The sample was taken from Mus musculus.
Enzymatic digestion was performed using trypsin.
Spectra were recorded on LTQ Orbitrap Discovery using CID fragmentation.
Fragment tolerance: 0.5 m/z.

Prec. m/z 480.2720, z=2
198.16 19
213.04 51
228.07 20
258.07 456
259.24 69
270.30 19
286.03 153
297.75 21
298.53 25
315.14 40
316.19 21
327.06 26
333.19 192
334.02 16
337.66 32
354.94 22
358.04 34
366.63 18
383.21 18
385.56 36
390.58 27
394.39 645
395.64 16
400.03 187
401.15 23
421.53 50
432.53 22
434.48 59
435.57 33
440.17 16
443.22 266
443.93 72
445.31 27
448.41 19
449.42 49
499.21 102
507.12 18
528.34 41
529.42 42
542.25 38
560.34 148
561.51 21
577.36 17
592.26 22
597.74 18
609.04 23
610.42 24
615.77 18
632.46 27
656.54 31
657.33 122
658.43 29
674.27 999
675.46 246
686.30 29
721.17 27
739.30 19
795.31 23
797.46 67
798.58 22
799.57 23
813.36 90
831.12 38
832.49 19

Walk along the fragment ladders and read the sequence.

At charge 2+, a precursor m/z of 480.2720 gives a neutral mass of 958.529 Da.

Starting from water plus a proton (19.018), the y series reads from the C-terminus:
y2 333.19: +314.17 = a gap (could be K/Q + W, in either order)
y4 560.34: +227.15 = a gap (could be A + R, or K/Q + V, or L/I + N, in either order)
y5 674.27: +113.93 = N
Subtracting the last y ion from MH+: 285.27 = a gap (could be E + R, or V + W, in either order)

Reading the b ions from the N-terminus, with a proton (1.007) as the start:
b2 286.03: +285.02 = a gap (could be E + R, or V + W, in either order)
b3 400.03: +114.00 = N
b4 499.21: +99.18 = V
b6 813.36: +314.15 = a gap (could be K/Q + W, in either order)
Last b ion to whole peptide (MH+, less water): 128.17 = K/Q

Across the two ladders, b 499.21 to the complement of y 333.19: 128.14 = K/Q
Across the two ladders, b 813.36 to the complement of y 333.19: 186.01 = W

These singly charged ions give only part of the sequence: <gap 285.02>NV(K/Q)W(K/Q).

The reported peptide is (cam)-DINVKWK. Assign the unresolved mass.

(cam)-DI accounts for the 285.02 gap (calc. 285.132).
Whole peptide: calculated 958.524 Da, measured 958.529.

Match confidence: 85%
Peak identities: {"333.19": "y2", "560.34": "y4", "674.27": "y5", "394.39": "y6++", "286.03": "b2", "400.03": "b3", "499.21": "b4", "813.36": "b6", "315.14": "y2-H2O", "443.22": "y3-H2O", "657.33": "y5-NH3", "795.31": "b6-H2O", "258.07": "a2", "401.15": "b3 isotope", "561.51": "y4 isotope", "658.43": "y5-NH3 isotope", "675.46": "y5 isotope"}